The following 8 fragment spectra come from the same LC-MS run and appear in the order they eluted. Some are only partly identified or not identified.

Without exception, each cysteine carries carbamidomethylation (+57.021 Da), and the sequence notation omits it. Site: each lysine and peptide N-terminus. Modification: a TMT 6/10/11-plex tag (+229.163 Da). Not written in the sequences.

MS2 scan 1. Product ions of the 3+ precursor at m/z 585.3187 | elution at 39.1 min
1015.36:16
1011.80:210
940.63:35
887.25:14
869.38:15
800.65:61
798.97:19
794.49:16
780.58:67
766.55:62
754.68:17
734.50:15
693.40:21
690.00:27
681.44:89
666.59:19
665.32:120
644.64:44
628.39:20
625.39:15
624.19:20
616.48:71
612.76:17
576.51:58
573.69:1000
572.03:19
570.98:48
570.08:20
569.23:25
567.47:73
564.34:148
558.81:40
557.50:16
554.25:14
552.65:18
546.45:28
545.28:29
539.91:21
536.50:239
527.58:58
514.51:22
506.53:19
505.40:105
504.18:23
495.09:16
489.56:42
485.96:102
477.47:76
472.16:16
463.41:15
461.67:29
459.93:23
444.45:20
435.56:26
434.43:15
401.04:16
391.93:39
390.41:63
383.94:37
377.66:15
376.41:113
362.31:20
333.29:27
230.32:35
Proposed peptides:
- GELVTASTTCEK, probability 90%
Modified residues: only the fixed ones
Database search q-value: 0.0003
Order not shown by the fragments: G1-V4, T5-A6, S7-T8
Matched peaks:
1015.36:16 "n/a"
1011.80:210 "n/a"
940.63:35 "n/a"
887.25:14 "n/a"
869.38:15 "n/a"
800.65:61 "b6"
798.97:19 "n/a"
794.49:16 "n/a"
780.58:67 "n/a"
766.55:62 "y4"
754.68:17 "n/a"
734.50:15 "n/a"
693.40:21 "n/a"
690.00:27 "b11²⁺"
681.44:89 "n/a"
666.59:19 "n/a"
665.32:120 "y3"
644.64:44 "n/a"
628.39:20 "b4"
625.39:15 "n/a"
624.19:20 "n/a"
616.48:71 "b10-H2O²⁺"
612.76:17 "n/a"
576.51:58 "n/a"
573.69:1000 "n/a"
572.03:19 "n/a"
570.98:48 "n/a"
570.08:20 "n/a"
569.23:25 "n/a"
567.47:73 "n/a"
564.34:148 "n/a"
558.81:40 "n/a"
557.50:16 "n/a"
554.25:14 "n/a"
552.65:18 "n/a"
546.45:28 "n/a"
545.28:29 "n/a"
539.91:21 "n/a"
536.50:239 "b9-H2O²⁺"
527.58:58 "n/a"
514.51:22 "n/a"
506.53:19 "y2 13C"
505.40:105 "y2"
504.18:23 "n/a"
495.09:16 "n/a"
489.56:42 "n/a"
485.96:102 "b8-H2O²⁺"
477.47:76 "n/a"
472.16:16 "n/a"
463.41:15 "n/a"
461.67:29 "n/a"
459.93:23 "n/a"
444.45:20 "n/a"
435.56:26 "n/a"
434.43:15 "n/a"
401.04:16 "n/a"
391.93:39 "b6-H2O²⁺"
390.41:63 "n/a"
383.94:37 "y4²⁺"
377.66:15 "n/a"
376.41:113 "y1"
362.31:20 "n/a"
333.29:27 "y3²⁺"
230.32:35 "n/a"

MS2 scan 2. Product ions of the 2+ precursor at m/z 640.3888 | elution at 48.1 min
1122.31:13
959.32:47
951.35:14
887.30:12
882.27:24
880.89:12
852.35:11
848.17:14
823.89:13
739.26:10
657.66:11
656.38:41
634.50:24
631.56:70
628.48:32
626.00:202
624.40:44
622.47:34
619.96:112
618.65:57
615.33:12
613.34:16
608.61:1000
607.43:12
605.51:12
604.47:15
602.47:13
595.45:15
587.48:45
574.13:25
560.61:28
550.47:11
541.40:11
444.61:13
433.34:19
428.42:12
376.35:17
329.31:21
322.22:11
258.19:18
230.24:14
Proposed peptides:
- VVLDTM(ox)K, probability 90%
Modified residues: oxidation on M6
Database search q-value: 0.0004
Order not shown by the fragments: V2-D4, T5-M6
Matched peaks:
1122.31:13 "n/a"
959.32:47 "n/a"
951.35:14 "n/a"
887.30:12 "n/a"
882.27:24 "n/a"
880.89:12 "n/a"
852.35:11 "n/a"
848.17:14 "n/a"
823.89:13 "n/a"
739.26:10 "n/a"
657.66:11 "n/a"
656.38:41 "b4"
634.50:24 "n/a"
631.56:70 "precursor-H2O²⁺"
628.48:32 "a4"
626.00:202 "n/a"
624.40:44 "y3"
622.47:34 "n/a"
619.96:112 "n/a"
618.65:57 "n/a"
615.33:12 "n/a"
613.34:16 "n/a"
608.61:1000 "n/a"
607.43:12 "n/a"
605.51:12 "n/a"
604.47:15 "n/a"
602.47:13 "n/a"
595.45:15 "n/a"
587.48:45 "n/a"
574.13:25 "n/a"
560.61:28 "n/a"
550.47:11 "n/a"
541.40:11 "n/a"
444.61:13 "n/a"
433.34:19 "n/a"
428.42:12 "n/a"
376.35:17 "y1"
329.31:21 "b1"
322.22:11 "n/a"
258.19:18 "n/a"
230.24:14 "n/a"

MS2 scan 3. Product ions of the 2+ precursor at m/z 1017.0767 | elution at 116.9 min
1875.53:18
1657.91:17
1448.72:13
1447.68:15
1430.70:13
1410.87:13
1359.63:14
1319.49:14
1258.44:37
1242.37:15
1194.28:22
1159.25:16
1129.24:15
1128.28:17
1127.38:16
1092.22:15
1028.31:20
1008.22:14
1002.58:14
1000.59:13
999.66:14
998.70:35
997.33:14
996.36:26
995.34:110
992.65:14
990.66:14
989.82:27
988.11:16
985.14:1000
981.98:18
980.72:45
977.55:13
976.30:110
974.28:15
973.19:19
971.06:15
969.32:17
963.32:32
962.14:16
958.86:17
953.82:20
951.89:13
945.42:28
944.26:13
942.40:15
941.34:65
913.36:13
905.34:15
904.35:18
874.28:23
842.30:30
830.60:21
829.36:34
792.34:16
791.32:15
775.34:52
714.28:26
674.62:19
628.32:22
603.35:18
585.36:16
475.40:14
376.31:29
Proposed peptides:
- NLQEQVM(ox)AVTAQVK, probability 90%
Modified residues: oxidation on M7
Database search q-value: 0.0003
Order not shown by the fragments: N1-E4, T10-V13
Matched peaks:
1875.53:18 "n/a"
1657.91:17 "n/a"
1448.72:13 "n/a"
1447.68:15 "n/a"
1430.70:13 "n/a"
1410.87:13 "n/a"
1359.63:14 "n/a"
1319.49:14 "n/a"
1258.44:37 "b9"
1242.37:15 "n/a"
1194.28:22 "n/a"
1159.25:16 "n/a"
1129.24:15 "n/a"
1128.28:17 "n/a"
1127.38:16 "n/a"
1092.22:15 "n/a"
1028.31:20 "n/a"
1008.22:14 "n/a"
1002.58:14 "n/a"
1000.59:13 "n/a"
999.66:14 "n/a"
998.70:35 "n/a"
997.33:14 "n/a"
996.36:26 "n/a"
995.34:110 "n/a"
992.65:14 "n/a"
990.66:14 "n/a"
989.82:27 "n/a"
988.11:16 "n/a"
985.14:1000 "n/a"
981.98:18 "n/a"
980.72:45 "n/a"
977.55:13 "n/a"
976.30:110 "n/a"
974.28:15 "n/a"
973.19:19 "n/a"
971.06:15 "n/a"
969.32:17 "n/a"
963.32:32 "n/a"
962.14:16 "n/a"
958.86:17 "n/a"
953.82:20 "n/a"
951.89:13 "n/a"
945.42:28 "y7"
944.26:13 "n/a"
942.40:15 "b6 13C"
941.34:65 "b6"
913.36:13 "n/a"
905.34:15 "n/a"
904.35:18 "n/a"
874.28:23 "y6"
842.30:30 "b5"
830.60:21 "n/a"
829.36:34 "n/a"
792.34:16 "n/a"
791.32:15 "n/a"
775.34:52 "y5"
714.28:26 "b4"
674.62:19 "n/a"
628.32:22 "n/a"
603.35:18 "n/a"
585.36:16 "n/a"
475.40:14 "n/a"
376.31:29 "y1"

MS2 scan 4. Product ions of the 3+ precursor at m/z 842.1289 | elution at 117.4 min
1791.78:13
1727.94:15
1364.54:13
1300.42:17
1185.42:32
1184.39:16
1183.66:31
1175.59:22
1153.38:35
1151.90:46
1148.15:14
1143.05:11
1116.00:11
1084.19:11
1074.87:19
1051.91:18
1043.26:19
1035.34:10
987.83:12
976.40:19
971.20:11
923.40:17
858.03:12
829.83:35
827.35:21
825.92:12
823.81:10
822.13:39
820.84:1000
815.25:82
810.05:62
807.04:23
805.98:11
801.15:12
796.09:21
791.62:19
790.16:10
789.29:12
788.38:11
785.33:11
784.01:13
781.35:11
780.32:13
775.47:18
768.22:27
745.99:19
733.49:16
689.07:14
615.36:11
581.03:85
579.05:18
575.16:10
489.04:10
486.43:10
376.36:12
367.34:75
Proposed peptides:
- QQEMM(ox)AALTDAIQDKK, probability 60%
- QQEM(ox)MAALTDAIQDKK, probability 30%
These differ only in where the modification sits.
Matched peaks, taking the likeliest candidate:
1791.78:13 "n/a"
1727.94:15 "n/a"
1364.54:13 "n/a"
1300.42:17 "n/a"
1185.42:32 "n/a"
1184.39:16 "n/a"
1183.66:31 "n/a"
1175.59:22 "n/a"
1153.38:35 "n/a"
1151.90:46 "n/a"
1148.15:14 "n/a"
1143.05:11 "n/a"
1116.00:11 "n/a"
1084.19:11 "n/a"
1074.87:19 "n/a"
1051.91:18 "n/a"
1043.26:19 "n/a"
1035.34:10 "n/a"
987.83:12 "n/a"
976.40:19 "n/a"
971.20:11 "n/a"
923.40:17 "n/a"
858.03:12 "n/a"
829.83:35 "b13-H2O²⁺"
827.35:21 "n/a"
825.92:12 "n/a"
823.81:10 "n/a"
822.13:39 "n/a"
820.84:1000 "n/a"
815.25:82 "n/a"
810.05:62 "n/a"
807.04:23 "n/a"
805.98:11 "n/a"
801.15:12 "n/a"
796.09:21 "n/a"
791.62:19 "n/a"
790.16:10 "n/a"
789.29:12 "n/a"
788.38:11 "n/a"
785.33:11 "n/a"
784.01:13 "n/a"
781.35:11 "n/a"
780.32:13 "n/a"
775.47:18 "n/a"
768.22:27 "n/a"
745.99:19 "n/a"
733.49:16 "n/a"
689.07:14 "n/a"
615.36:11 "n/a"
581.03:85 "y6²⁺"
579.05:18 "n/a"
575.16:10 "n/a"
489.04:10 "n/a"
486.43:10 "n/a"
376.36:12 "n/a"
367.34:75 "y2²⁺"

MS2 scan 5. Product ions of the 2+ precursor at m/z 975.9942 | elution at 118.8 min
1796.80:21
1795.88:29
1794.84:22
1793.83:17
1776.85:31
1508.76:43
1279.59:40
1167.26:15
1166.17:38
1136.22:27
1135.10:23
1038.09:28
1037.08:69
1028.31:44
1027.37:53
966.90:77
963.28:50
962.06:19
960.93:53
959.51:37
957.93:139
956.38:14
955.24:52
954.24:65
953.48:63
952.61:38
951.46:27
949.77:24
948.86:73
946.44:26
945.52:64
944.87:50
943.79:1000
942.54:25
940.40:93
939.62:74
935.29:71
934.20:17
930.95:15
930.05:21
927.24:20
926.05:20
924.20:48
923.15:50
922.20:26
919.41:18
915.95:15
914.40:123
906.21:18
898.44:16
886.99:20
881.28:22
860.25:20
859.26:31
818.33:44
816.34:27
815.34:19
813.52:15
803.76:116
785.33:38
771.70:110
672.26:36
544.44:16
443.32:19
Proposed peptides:
- NVTQIEPFCLETDR, probability 90%
Modified residues: only the fixed ones
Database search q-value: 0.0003
Order not shown by the fragments: N1-V2, T3-Q4, F8-D13
Matched peaks:
1796.80:21 "n/a"
1795.88:29 "n/a"
1794.84:22 "n/a"
1793.83:17 "n/a"
1776.85:31 "b13"
1508.76:43 "y12"
1279.59:40 "y10"
1167.26:15 "n/a"
1166.17:38 "n/a"
1136.22:27 "n/a"
1135.10:23 "n/a"
1038.09:28 "n/a"
1037.08:69 "n/a"
1028.31:44 "n/a"
1027.37:53 "n/a"
966.90:77 "n/a"
963.28:50 "n/a"
962.06:19 "n/a"
960.93:53 "n/a"
959.51:37 "n/a"
957.93:139 "n/a"
956.38:14 "n/a"
955.24:52 "n/a"
954.24:65 "n/a"
953.48:63 "n/a"
952.61:38 "n/a"
951.46:27 "n/a"
949.77:24 "n/a"
948.86:73 "n/a"
946.44:26 "n/a"
945.52:64 "n/a"
944.87:50 "n/a"
943.79:1000 "n/a"
942.54:25 "n/a"
940.40:93 "y7"
939.62:74 "n/a"
935.29:71 "n/a"
934.20:17 "n/a"
930.95:15 "n/a"
930.05:21 "n/a"
927.24:20 "n/a"
926.05:20 "n/a"
924.20:48 "n/a"
923.15:50 "n/a"
922.20:26 "n/a"
919.41:18 "n/a"
915.95:15 "n/a"
914.40:123 "b6"
906.21:18 "n/a"
898.44:16 "n/a"
886.99:20 "n/a"
881.28:22 "n/a"
860.25:20 "n/a"
859.26:31 "n/a"
818.33:44 "n/a"
816.34:27 "n/a"
815.34:19 "n/a"
813.52:15 "n/a"
803.76:116 "n/a"
785.33:38 "b5"
771.70:110 "n/a"
672.26:36 "b4"
544.44:16 "n/a"
443.32:19 "n/a"

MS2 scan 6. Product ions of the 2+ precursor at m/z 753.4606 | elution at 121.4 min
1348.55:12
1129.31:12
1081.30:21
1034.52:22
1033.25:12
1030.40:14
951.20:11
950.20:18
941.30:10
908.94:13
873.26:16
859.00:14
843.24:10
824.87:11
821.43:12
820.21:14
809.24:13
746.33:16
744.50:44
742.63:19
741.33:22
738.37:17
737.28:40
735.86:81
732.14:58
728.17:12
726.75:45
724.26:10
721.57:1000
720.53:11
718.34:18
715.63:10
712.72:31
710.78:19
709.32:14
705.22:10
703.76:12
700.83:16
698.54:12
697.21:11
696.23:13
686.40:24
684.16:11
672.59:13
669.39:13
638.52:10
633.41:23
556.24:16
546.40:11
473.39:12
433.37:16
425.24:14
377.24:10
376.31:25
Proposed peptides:
- M(ox)VGNLLSLGK, probability 90%
Modified residues: oxidation on M1
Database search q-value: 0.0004
Order not shown by the fragments: M1-L6, S7-G9
Matched peaks:
1348.55:12 "n/a"
1129.31:12 "n/a"
1081.30:21 "n/a"
1034.52:22 "n/a"
1033.25:12 "n/a"
1030.40:14 "n/a"
951.20:11 "n/a"
950.20:18 "n/a"
941.30:10 "n/a"
908.94:13 "n/a"
873.26:16 "n/a"
859.00:14 "n/a"
843.24:10 "n/a"
824.87:11 "n/a"
821.43:12 "n/a"
820.21:14 "n/a"
809.24:13 "n/a"
746.33:16 "n/a"
744.50:44 "precursor-H2O²⁺"
742.63:19 "n/a"
741.33:22 "n/a"
738.37:17 "n/a"
737.28:40 "n/a"
735.86:81 "n/a"
732.14:58 "n/a"
728.17:12 "n/a"
726.75:45 "n/a"
724.26:10 "n/a"
721.57:1000 "n/a"
720.53:11 "n/a"
718.34:18 "n/a"
715.63:10 "n/a"
712.72:31 "n/a"
710.78:19 "n/a"
709.32:14 "n/a"
705.22:10 "n/a"
703.76:12 "n/a"
700.83:16 "n/a"
698.54:12 "n/a"
697.21:11 "n/a"
696.23:13 "n/a"
686.40:24 "n/a"
684.16:11 "n/a"
672.59:13 "n/a"
669.39:13 "n/a"
638.52:10 "n/a"
633.41:23 "y4"
556.24:16 "n/a"
546.40:11 "n/a"
473.39:12 "n/a"
433.37:16 "n/a"
425.24:14 "n/a"
377.24:10 "n/a"
376.31:25 "y1"

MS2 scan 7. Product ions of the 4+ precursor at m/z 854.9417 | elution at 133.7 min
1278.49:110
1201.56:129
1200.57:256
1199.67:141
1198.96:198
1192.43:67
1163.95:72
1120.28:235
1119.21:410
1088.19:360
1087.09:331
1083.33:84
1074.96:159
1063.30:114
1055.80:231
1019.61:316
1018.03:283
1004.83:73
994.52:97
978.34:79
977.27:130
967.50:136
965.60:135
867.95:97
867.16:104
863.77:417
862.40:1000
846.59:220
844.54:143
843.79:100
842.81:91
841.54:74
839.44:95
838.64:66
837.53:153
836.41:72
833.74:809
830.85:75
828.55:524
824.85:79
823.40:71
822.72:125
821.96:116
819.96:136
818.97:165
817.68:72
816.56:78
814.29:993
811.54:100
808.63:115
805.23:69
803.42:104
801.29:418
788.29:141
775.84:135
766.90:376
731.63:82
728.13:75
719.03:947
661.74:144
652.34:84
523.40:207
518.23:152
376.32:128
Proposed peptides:
- CQPIEFDATGNRDYAKDDPLEFK, probability 99%
Modified residues: only the fixed ones
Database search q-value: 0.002
Order not shown by the fragments: C1-Q2, P3-I4, E5-F6, A8-K16, P19-L20
Matched peaks:
1278.49:110 "b18²⁺"
1201.56:129 "n/a"
1200.57:256 "n/a"
1199.67:141 "n/a"
1198.96:198 "n/a"
1192.43:67 "n/a"
1163.95:72 "n/a"
1120.28:235 "n/a"
1119.21:410 "n/a"
1088.19:360 "n/a"
1087.09:331 "n/a"
1083.33:84 "n/a"
1074.96:159 "n/a"
1063.30:114 "n/a"
1055.80:231 "n/a"
1019.61:316 "n/a"
1018.03:283 "n/a"
1004.83:73 "n/a"
994.52:97 "n/a"
978.34:79 "n/a"
977.27:130 "n/a"
967.50:136 "y21³⁺"
965.60:135 "b21³⁺"
867.95:97 "n/a"
867.16:104 "n/a"
863.77:417 "n/a"
862.40:1000 "y5"
846.59:220 "n/a"
844.54:143 "y5-H2O"
843.79:100 "n/a"
842.81:91 "n/a"
841.54:74 "n/a"
839.44:95 "b5-H2O"
838.64:66 "n/a"
837.53:153 "n/a"
836.41:72 "n/a"
833.74:809 "n/a"
830.85:75 "n/a"
828.55:524 "n/a"
824.85:79 "n/a"
823.40:71 "n/a"
822.72:125 "n/a"
821.96:116 "n/a"
819.96:136 "n/a"
818.97:165 "n/a"
817.68:72 "n/a"
816.56:78 "n/a"
814.29:993 "b17³⁺"
811.54:100 "n/a"
808.63:115 "n/a"
805.23:69 "y17³⁺"
803.42:104 "n/a"
801.29:418 "n/a"
788.29:141 "n/a"
775.84:135 "b16³⁺"
766.90:376 "y16³⁺"
731.63:82 "n/a"
728.13:75 "b4"
719.03:947 "n/a"
661.74:144 "n/a"
652.34:84 "y3"
523.40:207 "y2"
518.23:152 "b2"
376.32:128 "y1"

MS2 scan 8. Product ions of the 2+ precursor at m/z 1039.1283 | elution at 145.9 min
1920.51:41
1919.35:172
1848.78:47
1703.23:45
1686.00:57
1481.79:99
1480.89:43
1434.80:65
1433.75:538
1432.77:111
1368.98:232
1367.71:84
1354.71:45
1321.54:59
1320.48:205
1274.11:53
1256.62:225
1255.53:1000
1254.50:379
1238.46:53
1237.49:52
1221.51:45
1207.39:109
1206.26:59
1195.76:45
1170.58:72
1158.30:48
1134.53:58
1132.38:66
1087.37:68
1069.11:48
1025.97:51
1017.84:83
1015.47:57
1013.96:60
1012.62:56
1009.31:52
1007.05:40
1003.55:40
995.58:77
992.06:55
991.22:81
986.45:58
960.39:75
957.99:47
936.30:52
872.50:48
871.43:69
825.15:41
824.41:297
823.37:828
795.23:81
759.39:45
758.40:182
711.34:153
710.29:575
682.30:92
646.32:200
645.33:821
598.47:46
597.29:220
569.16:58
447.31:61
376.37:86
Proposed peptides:
- YGFLLPASQIIPTAK, probability 99%
Modified residues: only the fixed ones
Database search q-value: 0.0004
Order not shown by the fragments: Y1-F3, P6-Q9, P12-T13
Matched peaks:
1920.51:41 "n/a"
1919.35:172 "n/a"
1848.78:47 "n/a"
1703.23:45 "n/a"
1686.00:57 "n/a"
1481.79:99 "n/a"
1480.89:43 "y12"
1434.80:65 "n/a"
1433.75:538 "n/a"
1432.77:111 "b11"
1368.98:232 "n/a"
1367.71:84 "y11"
1354.71:45 "n/a"
1321.54:59 "n/a"
1320.48:205 "n/a"
1274.11:53 "n/a"
1256.62:225 "n/a"
1255.53:1000 "n/a"
1254.50:379 "y10"
1238.46:53 "n/a"
1237.49:52 "n/a"
1221.51:45 "n/a"
1207.39:109 "n/a"
1206.26:59 "n/a"
1195.76:45 "n/a"
1170.58:72 "n/a"
1158.30:48 "n/a"
1134.53:58 "n/a"
1132.38:66 "n/a"
1087.37:68 "n/a"
1069.11:48 "n/a"
1025.97:51 "n/a"
1017.84:83 "n/a"
1015.47:57 "n/a"
1013.96:60 "n/a"
1012.62:56 "n/a"
1009.31:52 "n/a"
1007.05:40 "n/a"
1003.55:40 "n/a"
995.58:77 "n/a"
992.06:55 "n/a"
991.22:81 "n/a"
986.45:58 "n/a"
960.39:75 "n/a"
957.99:47 "n/a"
936.30:52 "n/a"
872.50:48 "y6 13C"
871.43:69 "y6"
825.15:41 "n/a"
824.41:297 "b5 13C"
823.37:828 "b5"
795.23:81 "n/a"
759.39:45 "y5 13C"
758.40:182 "y5"
711.34:153 "b4 13C"
710.29:575 "b4"
682.30:92 "a4"
646.32:200 "y4 13C"
645.33:821 "y4"
598.47:46 "b3 13C"
597.29:220 "b3"
569.16:58 "a3"
447.31:61 "y2"
376.37:86 "y1"

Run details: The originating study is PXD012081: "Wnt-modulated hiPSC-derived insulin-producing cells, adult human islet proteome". The sample originates from Homo sapiens. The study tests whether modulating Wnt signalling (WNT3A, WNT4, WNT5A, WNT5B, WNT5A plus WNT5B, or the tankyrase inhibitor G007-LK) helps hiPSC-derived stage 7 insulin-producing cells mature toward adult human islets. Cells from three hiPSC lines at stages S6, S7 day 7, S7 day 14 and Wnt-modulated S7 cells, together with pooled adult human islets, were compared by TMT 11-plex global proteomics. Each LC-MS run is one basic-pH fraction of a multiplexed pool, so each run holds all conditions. The peptides result from digestion with trypsin. For these measurements the instrument was Orbitrap Fusion and fragmentation was done by CID. The fragment scans are low resolution (about ±0.5 m/z).